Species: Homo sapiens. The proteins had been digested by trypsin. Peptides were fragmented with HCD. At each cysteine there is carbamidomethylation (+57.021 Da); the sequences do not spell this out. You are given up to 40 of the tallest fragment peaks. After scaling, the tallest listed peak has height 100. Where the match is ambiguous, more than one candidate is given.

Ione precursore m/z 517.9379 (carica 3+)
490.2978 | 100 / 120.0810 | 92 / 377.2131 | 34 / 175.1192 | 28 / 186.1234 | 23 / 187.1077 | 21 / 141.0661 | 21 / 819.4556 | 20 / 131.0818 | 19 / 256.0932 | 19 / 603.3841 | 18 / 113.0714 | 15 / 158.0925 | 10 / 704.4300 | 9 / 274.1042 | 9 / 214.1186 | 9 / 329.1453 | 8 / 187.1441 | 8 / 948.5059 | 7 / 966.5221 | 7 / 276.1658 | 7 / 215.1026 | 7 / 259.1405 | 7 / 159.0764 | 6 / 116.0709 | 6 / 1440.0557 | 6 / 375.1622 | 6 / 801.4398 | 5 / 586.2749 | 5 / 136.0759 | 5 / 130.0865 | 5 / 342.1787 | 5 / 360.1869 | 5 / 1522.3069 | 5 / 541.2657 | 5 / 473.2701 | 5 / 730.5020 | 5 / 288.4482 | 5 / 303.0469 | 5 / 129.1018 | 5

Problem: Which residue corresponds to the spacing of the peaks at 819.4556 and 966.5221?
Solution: The spacing comes out at 147.0665. That corresponds to phenylalanine (F), residue mass 147.0684.

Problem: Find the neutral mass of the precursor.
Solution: 1550.792 Da. Working: subtract the proton mass 1.00728 from the m/z, then multiply by 3.

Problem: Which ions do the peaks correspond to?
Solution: 120.0810 immonium F, 131.0818 a2, 141.0661 b2-H2O, 158.0925 y1-NH3, 159.0764 b2, 175.1192 y1, 186.1234 internal VN-CO, 187.1077 internal DV-CO, 214.1186 internal VN, 215.1026 internal DV, 256.0932 b3-H2O, 259.1405 y2-NH3, 274.1042 b3, 276.1658 y2, 329.1453 internal DVN, 360.1869 y3-NH3, 377.2131 y3, 473.2701 y4-NH3, 490.2978 y4, 586.2749 b6, 603.3841 y5, 704.4300 y6, 801.4398 y7-H2O, 819.4556 y7, 948.5059 y8-H2O, 966.5221 y8

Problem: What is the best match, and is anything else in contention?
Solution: GTDVNVFN[Deamidated]TILTTR
Confidence: high, 99%
Runners-up: -

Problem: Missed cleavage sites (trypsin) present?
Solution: No.

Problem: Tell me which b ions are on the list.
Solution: b2, b3 and b6.